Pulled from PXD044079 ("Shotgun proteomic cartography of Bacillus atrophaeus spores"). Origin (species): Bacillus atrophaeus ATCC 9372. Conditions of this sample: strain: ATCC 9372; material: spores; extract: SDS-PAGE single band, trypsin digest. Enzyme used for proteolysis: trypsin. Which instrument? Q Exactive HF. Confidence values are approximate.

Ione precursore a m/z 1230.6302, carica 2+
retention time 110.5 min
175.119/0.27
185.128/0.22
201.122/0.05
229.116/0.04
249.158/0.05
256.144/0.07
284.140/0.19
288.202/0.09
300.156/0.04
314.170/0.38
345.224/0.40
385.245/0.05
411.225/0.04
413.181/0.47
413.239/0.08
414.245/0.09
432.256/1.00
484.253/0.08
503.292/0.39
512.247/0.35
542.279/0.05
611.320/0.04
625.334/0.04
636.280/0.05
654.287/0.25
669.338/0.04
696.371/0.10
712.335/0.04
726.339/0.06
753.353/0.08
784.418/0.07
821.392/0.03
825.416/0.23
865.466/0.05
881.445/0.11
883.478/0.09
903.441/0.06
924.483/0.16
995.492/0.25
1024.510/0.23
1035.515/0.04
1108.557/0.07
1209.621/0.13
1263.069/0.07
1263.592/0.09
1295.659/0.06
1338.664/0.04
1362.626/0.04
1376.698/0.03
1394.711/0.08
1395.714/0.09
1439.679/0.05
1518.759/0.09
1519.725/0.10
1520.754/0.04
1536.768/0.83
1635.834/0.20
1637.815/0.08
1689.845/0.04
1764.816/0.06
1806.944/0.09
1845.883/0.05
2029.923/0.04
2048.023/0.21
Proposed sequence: LAEVPWEVPTETINKVC[Trioxidation]ASGLR (confidence 0.90)
PTMs: trioxidation on C17; Chemical formula: C107H174N28O36S; Matched intensity: 82%; Bond coverage: 17 of 21; Source protein: acetyl-CoA C-acetyltransferase (BATR1942_10390, A0ABM5LYN8); Protein's organism: Bacillus atrophaeus; Observed mass: 2459.246 Da; Residues whose order the peaks leave open: L1-A2, P5-W6, P9-T10, T12-I13
Fragment ions: 175.119 y1 | 185.128 b2 | 201.122 int EV-CO | 229.116 int EV | 256.144 int PW-CO | 284.140 int PW | 288.202 y2 | 300.156 int AEV | 314.170 b3 | 345.224 y3 | 385.245 a4 | 413.181 int PWE | 413.239 b4 | 414.245 y4-H2O | 432.256 y4 | 503.292 y5 | 512.247 int EVPW | 542.279 int PTETI | 636.280 y6-H2O | 654.287 y6 | 696.371 b6 | 753.353 y7 | 825.416 b7 | 881.445 y8 | 924.483 b8 | 995.492 y9 | 1024.510 y18 2+ | 1209.621 y11 | 1338.664 y12 | 1518.759 y14-H2O | 1519.725 y14-NH3 | 1536.768 y14 | 1635.834 y15 | 1806.944 b16 | 2048.023 y18